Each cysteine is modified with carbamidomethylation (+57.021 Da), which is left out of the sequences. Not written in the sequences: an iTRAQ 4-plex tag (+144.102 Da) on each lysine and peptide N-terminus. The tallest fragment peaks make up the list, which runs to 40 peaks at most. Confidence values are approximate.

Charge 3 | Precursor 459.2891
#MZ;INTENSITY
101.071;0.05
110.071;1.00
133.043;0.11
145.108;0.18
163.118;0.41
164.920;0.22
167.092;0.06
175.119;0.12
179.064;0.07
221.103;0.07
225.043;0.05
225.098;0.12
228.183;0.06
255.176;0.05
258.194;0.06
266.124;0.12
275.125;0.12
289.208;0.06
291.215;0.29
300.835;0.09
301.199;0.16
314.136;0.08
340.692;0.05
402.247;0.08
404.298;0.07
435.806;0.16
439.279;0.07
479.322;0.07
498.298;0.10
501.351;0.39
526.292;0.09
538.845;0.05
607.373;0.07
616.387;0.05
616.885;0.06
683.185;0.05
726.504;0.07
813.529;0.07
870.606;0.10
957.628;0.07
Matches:
  HHSPKPLK, probability 0.98
Chemical formula: C55[13C]9H106N17[15N]3O13 | Theoretical neutral mass: 1374.8461 Da | Precursor error: -0.5 ppm | Backbone bonds with an ion: 5 of 7 | Source protein: Leucine rich repeat containing 37 (Lrrc37, A2A9H6) | Location: 680-687
Labelled peaks:
110.07,H immonium
145.11,whole tag
225.10,internal HS
291.22,y1
404.30,y2
435.81,y5^2
479.32,y6^2
501.35,y3
538.85,y7-H2O^2
870.61,y5
957.63,y6

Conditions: Taxonomy: Mus musculus. The sample: material: sperm; itraq mix: Cmtm4 knockout and wild type. enzyme=trypsin. For these measurements the instrument was Q Exactive.